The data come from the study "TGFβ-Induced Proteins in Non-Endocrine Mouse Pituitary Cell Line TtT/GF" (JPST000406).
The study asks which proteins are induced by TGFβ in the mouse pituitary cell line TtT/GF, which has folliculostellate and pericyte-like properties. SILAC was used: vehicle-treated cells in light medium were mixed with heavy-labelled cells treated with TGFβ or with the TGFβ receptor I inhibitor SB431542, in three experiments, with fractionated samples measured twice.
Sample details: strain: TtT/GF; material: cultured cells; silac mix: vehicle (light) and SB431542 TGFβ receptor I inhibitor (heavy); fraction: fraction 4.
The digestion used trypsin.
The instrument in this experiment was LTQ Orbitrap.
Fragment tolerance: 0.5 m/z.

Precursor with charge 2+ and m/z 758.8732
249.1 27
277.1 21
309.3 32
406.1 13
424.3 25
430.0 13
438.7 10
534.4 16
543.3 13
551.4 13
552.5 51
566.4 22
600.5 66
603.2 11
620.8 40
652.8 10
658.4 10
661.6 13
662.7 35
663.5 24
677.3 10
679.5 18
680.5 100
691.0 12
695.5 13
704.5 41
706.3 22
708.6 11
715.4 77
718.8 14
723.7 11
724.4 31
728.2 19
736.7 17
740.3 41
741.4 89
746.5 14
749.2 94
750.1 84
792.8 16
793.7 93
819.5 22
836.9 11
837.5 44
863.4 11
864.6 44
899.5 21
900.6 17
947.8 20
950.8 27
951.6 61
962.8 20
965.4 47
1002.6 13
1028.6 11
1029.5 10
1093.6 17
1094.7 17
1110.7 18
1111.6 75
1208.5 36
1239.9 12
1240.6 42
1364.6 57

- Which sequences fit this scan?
  YLEC(+57.02)SALQQDGVK(+6.02) [0.99]

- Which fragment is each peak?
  {"a2+": 249.1, "b2+": 277.1, "y3+": 309.3, "b3+": 406.1, "y4+": 424.3, "y5-H2O+": 534.4, "y5+": 552.5, "b4+": 566.4, "y11++": 620.8, "y6+": 680.5, "b6-H2O+": 706.3, "b6+": 724.4, "y7+": 793.7, "b7-H2O+": 819.5, "b7+": 837.5, "y8+": 864.6, "y9+": 951.6, "b8+": 965.4, "b9+": 1093.6, "y10-NH3+": 1094.7, "y10+": 1111.6, "b10+": 1208.5, "y11+": 1240.6, "b12+": 1364.6}

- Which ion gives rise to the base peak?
  That peak, m/z 680.5, is y6+: the last 6 residues (QQDGVK), charge 1+.